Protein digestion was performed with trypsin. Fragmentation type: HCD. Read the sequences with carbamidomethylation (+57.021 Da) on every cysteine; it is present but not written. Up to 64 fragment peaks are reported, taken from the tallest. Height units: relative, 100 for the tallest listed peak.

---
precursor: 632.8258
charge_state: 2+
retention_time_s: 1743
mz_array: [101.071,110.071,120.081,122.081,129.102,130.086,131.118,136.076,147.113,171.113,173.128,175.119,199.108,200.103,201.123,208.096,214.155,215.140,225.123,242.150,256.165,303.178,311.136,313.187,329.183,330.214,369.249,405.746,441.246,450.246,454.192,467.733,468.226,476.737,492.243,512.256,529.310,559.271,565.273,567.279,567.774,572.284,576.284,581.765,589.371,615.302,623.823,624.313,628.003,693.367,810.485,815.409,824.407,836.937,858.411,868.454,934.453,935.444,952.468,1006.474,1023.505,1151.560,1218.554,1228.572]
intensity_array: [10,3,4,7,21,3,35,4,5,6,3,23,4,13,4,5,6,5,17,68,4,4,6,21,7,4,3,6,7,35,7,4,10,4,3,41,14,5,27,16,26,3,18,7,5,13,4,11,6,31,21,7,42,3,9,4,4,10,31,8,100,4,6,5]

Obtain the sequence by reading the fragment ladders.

The precursor appears at m/z 632.8258 with charge 2+; its neutral mass is 1263.637 Da.

Here is the y series, read from the C-terminus and starting from water plus a proton (19.018):
y1 175.119: +156.101 = R
y2 303.178: +128.059 = Q
y3 450.246: +147.068 = F
y4 565.273: +115.027 = D
y5 693.367: +128.094 = K
y6 824.407: +131.040 = M
y7 952.468: +128.061 = Q
y8 1023.505: +71.037 = A
y9 1151.560: +128.055 = Q
Difference between MH+ and the last y ion: 113.08 = L/I

b fragments, read from the N-terminus, starting with one proton (1.007):
b2 242.150: +241.143 = a gap that could be L/I + Q
b3 313.187: +71.037 = A
b4 441.246: +128.059 = Q
b5 572.284: +131.038 = M
b7 815.409: +243.125 = a gap that could be D + K, or R + S
Gap from the last b ion to MH+ - H2O: 431.22 = residues left unassigned

So the match is LQAQMKDFQR, and its mass works out to 1263.639 Da. These steps cannot tell L from I.

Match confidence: 0.99
Assigned peaks:
- 175.12: y1
- 303.18: y2
- 450.25: y3
- 565.27: y4
- 693.37: y5
- 824.41: y6
- 952.47: y7
- 476.74: y7^2
- 1023.51: y8
- 512.26: y8^2
- 1151.56: y9
- 576.28: y9^2
- 242.15: b2
- 313.19: b3
- 441.25: b4
- 572.28: b5
- 815.41: b7
- 934.45: y7-H2O
- 935.44: y7-NH3
- 467.73: y7-H2O^2
- 468.23: y7-NH3^2
- 1006.47: y8-NH3
- 567.28: y9-H2O^2
- 567.77: y9-NH3^2
- 225.12: b2-NH3
- 214.16: a2
- 623.82: p-H2O^2
- 624.31: p-NH3^2
- 200.10: int. QA
- 101.07: imm Q
- 120.08: imm F